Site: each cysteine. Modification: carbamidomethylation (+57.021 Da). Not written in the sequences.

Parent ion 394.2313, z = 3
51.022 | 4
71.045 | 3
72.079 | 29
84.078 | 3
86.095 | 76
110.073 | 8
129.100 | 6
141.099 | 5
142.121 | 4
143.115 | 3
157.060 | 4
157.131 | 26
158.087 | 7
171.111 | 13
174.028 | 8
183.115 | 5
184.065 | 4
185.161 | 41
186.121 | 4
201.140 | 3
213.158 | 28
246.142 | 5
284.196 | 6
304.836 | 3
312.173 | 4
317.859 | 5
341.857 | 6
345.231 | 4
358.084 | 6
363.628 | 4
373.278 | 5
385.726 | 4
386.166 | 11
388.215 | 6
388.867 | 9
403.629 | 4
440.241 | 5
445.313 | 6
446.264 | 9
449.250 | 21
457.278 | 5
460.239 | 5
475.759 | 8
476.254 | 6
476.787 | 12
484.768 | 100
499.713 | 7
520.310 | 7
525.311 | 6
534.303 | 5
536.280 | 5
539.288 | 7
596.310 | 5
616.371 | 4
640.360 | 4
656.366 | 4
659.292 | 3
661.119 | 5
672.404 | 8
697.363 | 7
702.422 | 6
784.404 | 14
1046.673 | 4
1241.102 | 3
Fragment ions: 345.23: y3; 446.26: y4; 640.36: y6; 697.36: y7; 784.40: y8; 449.25: y9++; 484.77: y10++; 534.30: y11++; 213.16: b2; 284.20: b3; 312.17: y6-NH3++; 440.24: y9-H2O++; 475.76: y10-H2O++; 476.25: y10-NH3++; 185.16: a2; 171.11: int. VA; 72.08: imm V; 86.10: imm L/I; 110.07: imm H
Hits:
1. IVALSGGHTLGR (confidence 99%)
Mods: none | Calculated monoisotopic mass: 1179.6724 Da | Error: -0.3 ppm | Explained intensity: 60% | Bonds covered: 8 of 11 | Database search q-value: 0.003 | Precursor neutral mass: 1179.672 Da | Cleavage: one end was not made by the enzyme | Residues the ladder does not order: G7-H8, L10-R12

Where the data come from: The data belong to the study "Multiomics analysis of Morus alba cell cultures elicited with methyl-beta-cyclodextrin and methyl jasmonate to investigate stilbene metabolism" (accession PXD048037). Sample species: Morus alba. The sample: material: suspension culture cells; extract: total protein, phenol extraction, tryptic digest; time: 72 h. The digest was prepared with trypsin. These are CID spectra acquired on 6550 iFunnel Q-TOF LC/MS.